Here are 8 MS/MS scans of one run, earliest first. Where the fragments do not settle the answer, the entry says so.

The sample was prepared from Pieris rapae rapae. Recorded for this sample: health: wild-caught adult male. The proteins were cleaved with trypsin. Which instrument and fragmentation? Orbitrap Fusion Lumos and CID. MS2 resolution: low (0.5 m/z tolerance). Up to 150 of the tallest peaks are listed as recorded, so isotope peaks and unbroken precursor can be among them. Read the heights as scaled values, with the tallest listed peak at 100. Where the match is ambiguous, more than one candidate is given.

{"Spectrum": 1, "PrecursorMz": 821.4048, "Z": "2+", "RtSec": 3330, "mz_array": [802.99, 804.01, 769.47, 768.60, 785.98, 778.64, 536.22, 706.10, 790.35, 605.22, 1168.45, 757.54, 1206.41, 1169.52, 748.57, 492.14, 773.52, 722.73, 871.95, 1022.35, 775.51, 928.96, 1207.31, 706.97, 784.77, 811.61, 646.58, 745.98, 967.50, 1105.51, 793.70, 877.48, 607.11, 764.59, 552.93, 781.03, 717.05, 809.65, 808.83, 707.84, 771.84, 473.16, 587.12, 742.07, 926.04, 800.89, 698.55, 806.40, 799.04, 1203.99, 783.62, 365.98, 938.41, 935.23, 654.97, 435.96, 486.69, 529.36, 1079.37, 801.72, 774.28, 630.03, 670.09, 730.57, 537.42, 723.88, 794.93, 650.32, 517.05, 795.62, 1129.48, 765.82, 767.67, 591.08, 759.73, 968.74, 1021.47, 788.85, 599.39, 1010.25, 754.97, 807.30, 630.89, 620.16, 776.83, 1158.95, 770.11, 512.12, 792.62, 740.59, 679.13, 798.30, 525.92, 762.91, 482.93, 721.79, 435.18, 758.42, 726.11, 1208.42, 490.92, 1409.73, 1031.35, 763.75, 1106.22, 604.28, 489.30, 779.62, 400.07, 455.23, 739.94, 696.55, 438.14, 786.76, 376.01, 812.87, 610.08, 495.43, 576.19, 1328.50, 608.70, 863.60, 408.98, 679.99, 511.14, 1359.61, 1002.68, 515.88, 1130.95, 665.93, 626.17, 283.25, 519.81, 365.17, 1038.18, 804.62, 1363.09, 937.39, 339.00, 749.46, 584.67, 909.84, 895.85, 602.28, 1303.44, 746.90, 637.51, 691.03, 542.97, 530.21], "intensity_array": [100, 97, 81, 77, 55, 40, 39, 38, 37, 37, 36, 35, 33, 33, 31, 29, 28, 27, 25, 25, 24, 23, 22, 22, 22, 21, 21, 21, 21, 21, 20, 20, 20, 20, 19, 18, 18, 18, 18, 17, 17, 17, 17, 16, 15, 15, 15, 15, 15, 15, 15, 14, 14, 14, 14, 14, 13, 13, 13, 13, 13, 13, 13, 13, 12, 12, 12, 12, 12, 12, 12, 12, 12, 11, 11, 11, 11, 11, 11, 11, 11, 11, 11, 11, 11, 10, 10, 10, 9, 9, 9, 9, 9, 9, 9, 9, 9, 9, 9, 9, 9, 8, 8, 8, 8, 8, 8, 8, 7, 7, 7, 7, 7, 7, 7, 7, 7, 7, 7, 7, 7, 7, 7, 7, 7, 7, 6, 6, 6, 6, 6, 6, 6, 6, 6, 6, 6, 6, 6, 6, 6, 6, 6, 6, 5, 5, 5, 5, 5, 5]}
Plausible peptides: {"SGQTVFSQGAAATPYR selected as M+1": "25%"}
Fragment annotation: 435.18 y3, 455.23 b5-18, 473.16 b5, 511.14 y10^2, 536.22 y4, 584.67 y11^2, 602.28 b6-18, 607.11 y5, 620.16 b6, 679.13 a7, 748.57 y14^2, 806.40 y8, 1021.47 y10, 1105.51 b12, 1168.45 y11, 1169.52 y11 13C, 1206.41 b13, 1207.31 b13 13C, 1303.44 b14

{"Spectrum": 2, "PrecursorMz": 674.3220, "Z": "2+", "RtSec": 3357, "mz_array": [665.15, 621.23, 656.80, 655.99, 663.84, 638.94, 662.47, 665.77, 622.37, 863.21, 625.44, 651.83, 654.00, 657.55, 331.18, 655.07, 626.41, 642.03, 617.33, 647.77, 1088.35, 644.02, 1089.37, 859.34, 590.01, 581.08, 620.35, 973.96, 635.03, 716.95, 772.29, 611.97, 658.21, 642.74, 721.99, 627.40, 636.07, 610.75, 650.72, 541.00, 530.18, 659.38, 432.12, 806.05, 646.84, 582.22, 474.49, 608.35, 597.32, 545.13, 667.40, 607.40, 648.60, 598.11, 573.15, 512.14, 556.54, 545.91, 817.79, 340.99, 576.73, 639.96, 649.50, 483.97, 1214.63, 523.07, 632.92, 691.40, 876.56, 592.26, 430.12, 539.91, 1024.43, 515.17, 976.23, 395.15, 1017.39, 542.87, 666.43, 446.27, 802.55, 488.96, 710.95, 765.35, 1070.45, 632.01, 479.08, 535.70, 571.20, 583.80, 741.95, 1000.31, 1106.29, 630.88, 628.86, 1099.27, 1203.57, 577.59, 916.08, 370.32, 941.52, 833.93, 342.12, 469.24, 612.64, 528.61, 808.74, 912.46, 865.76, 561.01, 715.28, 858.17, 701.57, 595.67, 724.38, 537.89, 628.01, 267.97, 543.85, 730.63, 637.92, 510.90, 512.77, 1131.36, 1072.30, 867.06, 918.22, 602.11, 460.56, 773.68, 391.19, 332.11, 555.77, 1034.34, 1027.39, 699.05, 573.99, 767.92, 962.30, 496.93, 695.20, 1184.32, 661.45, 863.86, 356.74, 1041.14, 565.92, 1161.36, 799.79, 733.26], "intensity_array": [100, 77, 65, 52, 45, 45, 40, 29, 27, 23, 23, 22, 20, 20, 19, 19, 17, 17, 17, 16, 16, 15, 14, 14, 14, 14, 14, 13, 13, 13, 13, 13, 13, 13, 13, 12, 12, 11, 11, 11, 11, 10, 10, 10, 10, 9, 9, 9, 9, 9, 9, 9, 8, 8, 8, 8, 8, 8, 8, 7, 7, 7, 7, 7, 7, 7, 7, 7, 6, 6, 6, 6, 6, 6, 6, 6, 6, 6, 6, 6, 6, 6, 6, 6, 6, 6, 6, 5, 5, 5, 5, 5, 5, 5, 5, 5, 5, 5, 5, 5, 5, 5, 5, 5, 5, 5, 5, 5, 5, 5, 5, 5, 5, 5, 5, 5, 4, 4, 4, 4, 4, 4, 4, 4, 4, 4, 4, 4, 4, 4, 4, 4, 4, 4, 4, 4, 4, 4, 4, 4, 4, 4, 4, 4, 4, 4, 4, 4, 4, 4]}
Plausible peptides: {"[Carbamidomethyl]-SDDNSNLDVLAK": "55%"}
Fragment annotation: 331.18 y3, 488.96 b4, 545.13 y5, 658.21 y6, 665.15 precursor-18^2, 772.29 y7, 859.34 y8, 918.22 b8, 1000.31 b9-17, 1017.39 b9, 1070.45 y10-18, 1088.35 y10

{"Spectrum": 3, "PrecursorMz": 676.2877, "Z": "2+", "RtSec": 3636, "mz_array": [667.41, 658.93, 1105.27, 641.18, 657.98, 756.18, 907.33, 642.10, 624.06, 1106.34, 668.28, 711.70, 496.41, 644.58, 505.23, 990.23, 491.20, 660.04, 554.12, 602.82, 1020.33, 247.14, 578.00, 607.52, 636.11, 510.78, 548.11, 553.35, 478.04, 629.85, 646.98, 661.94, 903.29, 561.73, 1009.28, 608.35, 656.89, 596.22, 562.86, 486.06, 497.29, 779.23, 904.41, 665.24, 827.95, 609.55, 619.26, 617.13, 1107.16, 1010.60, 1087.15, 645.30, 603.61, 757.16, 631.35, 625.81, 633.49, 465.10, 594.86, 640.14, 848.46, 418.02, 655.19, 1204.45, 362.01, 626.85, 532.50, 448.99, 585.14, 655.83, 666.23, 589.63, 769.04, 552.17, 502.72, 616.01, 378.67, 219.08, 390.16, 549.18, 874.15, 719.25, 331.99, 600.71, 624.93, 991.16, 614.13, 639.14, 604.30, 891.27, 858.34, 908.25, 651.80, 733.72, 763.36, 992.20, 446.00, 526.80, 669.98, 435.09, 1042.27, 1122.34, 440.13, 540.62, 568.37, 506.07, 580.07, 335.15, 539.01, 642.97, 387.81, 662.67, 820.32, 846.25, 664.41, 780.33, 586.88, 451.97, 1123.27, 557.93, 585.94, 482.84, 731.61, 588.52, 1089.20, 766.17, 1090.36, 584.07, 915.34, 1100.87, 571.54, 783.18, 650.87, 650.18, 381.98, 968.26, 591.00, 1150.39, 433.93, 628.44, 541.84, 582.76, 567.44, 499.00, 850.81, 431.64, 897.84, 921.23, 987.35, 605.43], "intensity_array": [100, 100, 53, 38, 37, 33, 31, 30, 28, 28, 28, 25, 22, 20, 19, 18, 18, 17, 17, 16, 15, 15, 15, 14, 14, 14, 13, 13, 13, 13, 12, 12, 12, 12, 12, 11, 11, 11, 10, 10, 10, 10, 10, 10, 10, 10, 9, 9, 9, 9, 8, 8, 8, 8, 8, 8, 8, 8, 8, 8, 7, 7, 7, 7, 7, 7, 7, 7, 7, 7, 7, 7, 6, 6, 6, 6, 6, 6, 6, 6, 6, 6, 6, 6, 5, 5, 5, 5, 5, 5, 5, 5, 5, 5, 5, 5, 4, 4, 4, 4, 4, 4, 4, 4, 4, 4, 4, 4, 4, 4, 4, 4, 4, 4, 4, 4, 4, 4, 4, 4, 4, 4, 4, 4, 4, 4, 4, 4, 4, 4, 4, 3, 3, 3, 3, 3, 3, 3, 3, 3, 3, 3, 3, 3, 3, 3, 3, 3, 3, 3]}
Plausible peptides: {"FVDSFDYKSDE": "99%"}
Precursor error: -0.5 ppm
Termini: one end was not made by the enzyme
Fragment annotation: 219.08 a2, 247.14 b2, 362.01 b3, 478.04 y4, 553.35 y9^2, 596.22 b5, 602.82 y10^2 or b10^2, 641.18 y5, 667.41 precursor-18^2, 756.18 y6, 757.16 y6 13C, 903.29 y7, 990.23 y8, 991.16 y8 13C, 1105.27 y9, 1106.34 y9 13C

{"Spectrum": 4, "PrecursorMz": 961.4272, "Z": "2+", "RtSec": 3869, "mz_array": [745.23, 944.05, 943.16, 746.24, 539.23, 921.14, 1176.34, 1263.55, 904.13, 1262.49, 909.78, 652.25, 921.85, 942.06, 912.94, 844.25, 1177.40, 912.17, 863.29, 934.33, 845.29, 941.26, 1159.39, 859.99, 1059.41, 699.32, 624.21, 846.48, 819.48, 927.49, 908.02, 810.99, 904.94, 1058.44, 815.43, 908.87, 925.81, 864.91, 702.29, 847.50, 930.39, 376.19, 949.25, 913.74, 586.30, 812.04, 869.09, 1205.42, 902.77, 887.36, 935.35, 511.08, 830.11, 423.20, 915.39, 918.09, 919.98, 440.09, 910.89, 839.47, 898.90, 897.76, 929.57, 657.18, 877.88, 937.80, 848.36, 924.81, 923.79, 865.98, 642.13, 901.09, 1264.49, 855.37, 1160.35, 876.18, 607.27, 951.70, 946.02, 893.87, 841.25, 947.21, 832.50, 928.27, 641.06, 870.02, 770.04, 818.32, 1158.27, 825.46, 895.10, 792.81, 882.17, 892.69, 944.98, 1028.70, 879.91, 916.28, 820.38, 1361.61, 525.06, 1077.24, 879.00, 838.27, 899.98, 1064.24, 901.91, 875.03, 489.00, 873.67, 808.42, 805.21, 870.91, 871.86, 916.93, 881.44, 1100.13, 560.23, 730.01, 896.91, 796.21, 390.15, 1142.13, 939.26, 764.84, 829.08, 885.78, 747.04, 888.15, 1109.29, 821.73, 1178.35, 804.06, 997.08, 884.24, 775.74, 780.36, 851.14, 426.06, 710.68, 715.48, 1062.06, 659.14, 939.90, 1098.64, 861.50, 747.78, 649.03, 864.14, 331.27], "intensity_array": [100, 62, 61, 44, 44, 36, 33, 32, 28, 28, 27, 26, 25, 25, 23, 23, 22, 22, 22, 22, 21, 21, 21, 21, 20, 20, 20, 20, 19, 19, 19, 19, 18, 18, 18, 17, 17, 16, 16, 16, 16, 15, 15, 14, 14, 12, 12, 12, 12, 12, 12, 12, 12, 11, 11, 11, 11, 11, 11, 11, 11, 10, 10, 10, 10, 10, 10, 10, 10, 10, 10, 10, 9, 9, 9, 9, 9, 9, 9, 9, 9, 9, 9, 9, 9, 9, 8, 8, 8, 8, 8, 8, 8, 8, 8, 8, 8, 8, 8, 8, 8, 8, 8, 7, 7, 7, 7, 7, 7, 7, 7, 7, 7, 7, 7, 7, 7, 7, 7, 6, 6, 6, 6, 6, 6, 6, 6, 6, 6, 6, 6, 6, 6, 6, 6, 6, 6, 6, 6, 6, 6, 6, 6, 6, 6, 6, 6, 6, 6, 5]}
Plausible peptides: {"NSGADDVGFVDVPAGDEEK selected as M+1": "90%"}
Fragment annotation: 642.13 b7-17, 659.14 b7, 745.23 y7, 746.24 y7 13C, 844.25 y8, 863.29 b9, 864.14 b9 13C, 1058.44 y10, 1159.39 b12-17, 1160.35 b12-17 13C, 1176.34 b12, 1177.40 b12 13C, 1205.42 y11, 1262.49 y12, 1361.61 y13

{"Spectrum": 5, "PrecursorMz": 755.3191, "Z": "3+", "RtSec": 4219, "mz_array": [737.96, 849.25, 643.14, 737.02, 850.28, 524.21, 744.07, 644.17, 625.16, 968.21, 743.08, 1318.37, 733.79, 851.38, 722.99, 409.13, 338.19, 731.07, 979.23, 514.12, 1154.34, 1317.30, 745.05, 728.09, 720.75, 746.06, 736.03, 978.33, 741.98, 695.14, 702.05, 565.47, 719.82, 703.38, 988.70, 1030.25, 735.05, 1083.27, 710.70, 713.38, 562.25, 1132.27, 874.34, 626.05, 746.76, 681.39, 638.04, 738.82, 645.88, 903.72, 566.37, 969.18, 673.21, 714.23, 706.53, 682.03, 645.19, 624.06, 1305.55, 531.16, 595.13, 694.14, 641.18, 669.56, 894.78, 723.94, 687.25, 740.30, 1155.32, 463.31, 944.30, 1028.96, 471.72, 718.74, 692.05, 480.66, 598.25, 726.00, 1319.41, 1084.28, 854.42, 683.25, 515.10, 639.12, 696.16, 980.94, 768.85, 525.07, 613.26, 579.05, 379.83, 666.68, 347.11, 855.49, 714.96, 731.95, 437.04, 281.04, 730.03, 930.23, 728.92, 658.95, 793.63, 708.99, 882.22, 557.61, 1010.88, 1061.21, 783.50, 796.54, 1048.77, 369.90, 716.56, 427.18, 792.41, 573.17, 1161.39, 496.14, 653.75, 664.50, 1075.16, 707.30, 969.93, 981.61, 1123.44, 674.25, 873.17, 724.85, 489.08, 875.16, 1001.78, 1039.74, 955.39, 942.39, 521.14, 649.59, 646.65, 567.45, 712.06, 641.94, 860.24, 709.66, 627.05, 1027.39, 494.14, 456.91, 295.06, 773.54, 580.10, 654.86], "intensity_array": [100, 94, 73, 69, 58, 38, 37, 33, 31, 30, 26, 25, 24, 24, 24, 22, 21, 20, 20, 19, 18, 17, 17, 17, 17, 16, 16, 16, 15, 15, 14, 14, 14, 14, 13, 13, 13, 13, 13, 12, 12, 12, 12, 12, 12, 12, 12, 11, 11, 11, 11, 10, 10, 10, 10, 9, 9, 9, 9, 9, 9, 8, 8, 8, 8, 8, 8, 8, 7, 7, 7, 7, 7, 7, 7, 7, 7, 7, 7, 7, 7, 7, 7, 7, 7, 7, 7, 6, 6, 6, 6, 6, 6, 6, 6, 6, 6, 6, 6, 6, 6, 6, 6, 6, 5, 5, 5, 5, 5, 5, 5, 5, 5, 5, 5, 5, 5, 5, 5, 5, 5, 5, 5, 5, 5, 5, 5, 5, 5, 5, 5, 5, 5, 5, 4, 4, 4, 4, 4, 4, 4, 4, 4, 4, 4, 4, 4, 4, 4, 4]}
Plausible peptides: {"AMTDC[Carbamidomethyl]FM[Oxidation]DSGPC[Carbamidomethyl]DPVSQSLK selected as M+2": "25%", "AM[Oxidation]TDC[Carbamidomethyl]FMDSGPC[Carbamidomethyl]DPVSQSLK selected as M+2": "5%"}
Fragment annotation, taking the likeliest candidate: 562.25 y5, 638.04 y12^2, 695.14 b12^2 or y13^2, 744.07 b13-18^2, 1132.27 b10

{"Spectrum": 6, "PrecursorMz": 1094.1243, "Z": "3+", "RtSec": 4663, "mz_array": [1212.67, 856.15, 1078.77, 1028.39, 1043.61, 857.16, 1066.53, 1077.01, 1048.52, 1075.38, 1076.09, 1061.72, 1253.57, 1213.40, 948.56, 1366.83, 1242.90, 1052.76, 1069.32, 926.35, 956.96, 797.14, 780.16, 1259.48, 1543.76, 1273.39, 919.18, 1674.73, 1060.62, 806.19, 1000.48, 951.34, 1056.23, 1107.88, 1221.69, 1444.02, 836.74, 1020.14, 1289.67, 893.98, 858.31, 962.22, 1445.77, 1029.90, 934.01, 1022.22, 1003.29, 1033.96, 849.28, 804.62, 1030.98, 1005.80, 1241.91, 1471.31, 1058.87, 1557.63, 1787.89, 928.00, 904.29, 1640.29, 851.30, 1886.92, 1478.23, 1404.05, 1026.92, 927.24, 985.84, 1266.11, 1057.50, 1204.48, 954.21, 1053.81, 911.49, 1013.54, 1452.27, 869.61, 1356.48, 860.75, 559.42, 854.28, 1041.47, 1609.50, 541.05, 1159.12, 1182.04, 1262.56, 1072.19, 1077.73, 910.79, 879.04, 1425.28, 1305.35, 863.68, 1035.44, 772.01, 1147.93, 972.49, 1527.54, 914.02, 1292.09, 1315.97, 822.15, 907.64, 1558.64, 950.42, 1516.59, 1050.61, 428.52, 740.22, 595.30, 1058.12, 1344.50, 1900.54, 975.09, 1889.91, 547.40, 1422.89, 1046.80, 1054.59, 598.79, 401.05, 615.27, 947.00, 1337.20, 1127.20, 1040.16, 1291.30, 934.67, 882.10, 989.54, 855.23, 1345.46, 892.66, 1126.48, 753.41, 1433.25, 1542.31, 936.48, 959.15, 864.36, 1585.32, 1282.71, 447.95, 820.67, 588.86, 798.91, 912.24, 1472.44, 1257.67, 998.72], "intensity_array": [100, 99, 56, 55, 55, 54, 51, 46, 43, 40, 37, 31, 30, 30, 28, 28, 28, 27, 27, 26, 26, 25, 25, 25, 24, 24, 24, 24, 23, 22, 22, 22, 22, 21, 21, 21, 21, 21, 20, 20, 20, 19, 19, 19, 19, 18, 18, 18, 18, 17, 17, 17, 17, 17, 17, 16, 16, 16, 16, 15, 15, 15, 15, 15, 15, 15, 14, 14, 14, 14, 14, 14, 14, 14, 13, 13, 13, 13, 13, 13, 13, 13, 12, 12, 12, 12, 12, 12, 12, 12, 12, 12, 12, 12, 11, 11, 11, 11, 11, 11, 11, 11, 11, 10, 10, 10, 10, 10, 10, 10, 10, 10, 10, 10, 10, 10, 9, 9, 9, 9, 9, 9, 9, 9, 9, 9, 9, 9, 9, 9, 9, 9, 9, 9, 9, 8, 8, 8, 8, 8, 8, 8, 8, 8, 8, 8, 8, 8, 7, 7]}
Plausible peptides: {"VEAPESAIEC[Carbamidomethyl]EEVVEDTNM[Oxidation]QFPYC[Carbamidomethyl]C[Carbamidomethyl]TR selected as M+1": "70%"}
Fragment annotation: 772.01 b14^2, 797.14 b8, 856.15 y6, 857.16 y6 13C, 893.98 b16^2, 926.35 b9, 927.24 b9 13C, 1003.29 y7, 1075.38 b19^2, 1212.67 b21^2, 1241.91 y19^2, 1344.50 b12, 1345.46 b12 13C

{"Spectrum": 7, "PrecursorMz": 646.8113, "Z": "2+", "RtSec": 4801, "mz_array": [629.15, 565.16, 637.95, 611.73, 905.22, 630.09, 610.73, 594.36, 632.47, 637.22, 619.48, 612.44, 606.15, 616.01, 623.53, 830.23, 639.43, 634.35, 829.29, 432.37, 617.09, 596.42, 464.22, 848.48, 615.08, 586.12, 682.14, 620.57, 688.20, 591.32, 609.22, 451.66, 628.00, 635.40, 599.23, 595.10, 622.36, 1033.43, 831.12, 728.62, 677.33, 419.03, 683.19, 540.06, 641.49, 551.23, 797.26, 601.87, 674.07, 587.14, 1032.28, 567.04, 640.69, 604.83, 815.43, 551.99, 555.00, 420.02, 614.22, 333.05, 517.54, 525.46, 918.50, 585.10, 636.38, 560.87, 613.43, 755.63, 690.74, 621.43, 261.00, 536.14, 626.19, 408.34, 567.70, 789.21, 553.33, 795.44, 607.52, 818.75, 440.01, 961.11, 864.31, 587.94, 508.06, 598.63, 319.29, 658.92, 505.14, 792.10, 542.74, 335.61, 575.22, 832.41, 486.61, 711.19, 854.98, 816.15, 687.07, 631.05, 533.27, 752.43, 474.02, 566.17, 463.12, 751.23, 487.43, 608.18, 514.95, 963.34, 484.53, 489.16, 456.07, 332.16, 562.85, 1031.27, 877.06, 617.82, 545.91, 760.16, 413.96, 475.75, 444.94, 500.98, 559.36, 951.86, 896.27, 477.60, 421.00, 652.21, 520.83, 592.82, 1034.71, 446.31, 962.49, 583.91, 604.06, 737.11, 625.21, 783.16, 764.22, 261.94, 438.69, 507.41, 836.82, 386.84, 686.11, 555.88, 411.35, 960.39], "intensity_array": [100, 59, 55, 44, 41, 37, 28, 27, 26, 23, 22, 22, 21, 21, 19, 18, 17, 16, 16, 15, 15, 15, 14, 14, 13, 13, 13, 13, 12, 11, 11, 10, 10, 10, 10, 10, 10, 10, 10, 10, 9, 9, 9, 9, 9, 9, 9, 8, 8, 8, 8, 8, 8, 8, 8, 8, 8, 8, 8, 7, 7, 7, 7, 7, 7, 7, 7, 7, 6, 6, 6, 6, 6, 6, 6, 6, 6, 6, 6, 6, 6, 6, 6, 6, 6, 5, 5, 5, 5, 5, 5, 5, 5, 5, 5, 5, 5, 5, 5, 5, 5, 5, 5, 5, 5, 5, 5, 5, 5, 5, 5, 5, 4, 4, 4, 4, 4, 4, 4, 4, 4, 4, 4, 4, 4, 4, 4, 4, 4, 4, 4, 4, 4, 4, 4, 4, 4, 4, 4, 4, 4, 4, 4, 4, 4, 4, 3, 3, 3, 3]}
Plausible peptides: {"YPAMFSYIGSR selected as M+1": "35%", "YPAMFSYLGSR selected as M+1": "35%"}
Fragment annotation, taking the likeliest candidate: 319.29 y3, 332.16 b3, 432.37 y4, 565.16 y10^2

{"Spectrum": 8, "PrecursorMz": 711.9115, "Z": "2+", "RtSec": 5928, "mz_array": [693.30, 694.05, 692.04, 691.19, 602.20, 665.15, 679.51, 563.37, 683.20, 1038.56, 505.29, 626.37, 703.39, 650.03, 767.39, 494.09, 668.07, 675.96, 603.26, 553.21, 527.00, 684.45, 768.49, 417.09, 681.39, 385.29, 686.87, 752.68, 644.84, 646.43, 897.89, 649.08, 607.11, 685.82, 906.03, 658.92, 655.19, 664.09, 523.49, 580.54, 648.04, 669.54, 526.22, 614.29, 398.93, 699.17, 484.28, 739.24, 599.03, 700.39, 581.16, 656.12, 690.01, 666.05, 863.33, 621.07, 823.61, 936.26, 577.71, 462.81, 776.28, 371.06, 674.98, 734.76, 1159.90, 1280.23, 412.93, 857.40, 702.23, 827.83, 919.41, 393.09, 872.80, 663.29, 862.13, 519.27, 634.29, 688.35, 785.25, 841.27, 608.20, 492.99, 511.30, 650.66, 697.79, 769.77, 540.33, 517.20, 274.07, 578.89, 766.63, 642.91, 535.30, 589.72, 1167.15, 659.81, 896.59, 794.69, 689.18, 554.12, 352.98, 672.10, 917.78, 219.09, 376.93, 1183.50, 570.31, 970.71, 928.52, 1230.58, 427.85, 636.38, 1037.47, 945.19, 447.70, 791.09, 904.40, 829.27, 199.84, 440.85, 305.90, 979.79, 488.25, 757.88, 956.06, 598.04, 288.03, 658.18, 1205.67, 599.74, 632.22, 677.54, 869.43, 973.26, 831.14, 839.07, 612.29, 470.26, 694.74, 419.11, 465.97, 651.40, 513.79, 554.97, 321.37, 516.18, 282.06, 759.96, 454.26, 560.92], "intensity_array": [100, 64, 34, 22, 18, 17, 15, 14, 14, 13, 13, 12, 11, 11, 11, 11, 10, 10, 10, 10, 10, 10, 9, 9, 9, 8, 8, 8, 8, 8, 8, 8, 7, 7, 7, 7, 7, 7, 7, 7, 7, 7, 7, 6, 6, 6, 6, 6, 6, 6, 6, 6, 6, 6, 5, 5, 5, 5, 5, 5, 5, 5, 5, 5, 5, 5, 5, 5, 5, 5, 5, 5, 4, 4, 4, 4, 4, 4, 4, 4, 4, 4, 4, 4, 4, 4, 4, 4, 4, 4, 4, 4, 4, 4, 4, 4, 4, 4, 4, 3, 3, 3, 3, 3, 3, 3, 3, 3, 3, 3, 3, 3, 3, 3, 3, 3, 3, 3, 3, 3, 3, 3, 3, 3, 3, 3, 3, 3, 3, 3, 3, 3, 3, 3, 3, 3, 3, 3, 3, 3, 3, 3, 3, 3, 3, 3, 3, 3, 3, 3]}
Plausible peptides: {"IADILEPWVPIR selected as M+1": "30%"}
Fragment annotation: 282.06 b3-18, 385.29 y3, 484.28 y4, 505.29 y8^2, 703.39 precursor-17^2, 767.39 y6, 896.59 y7, 1037.47 b9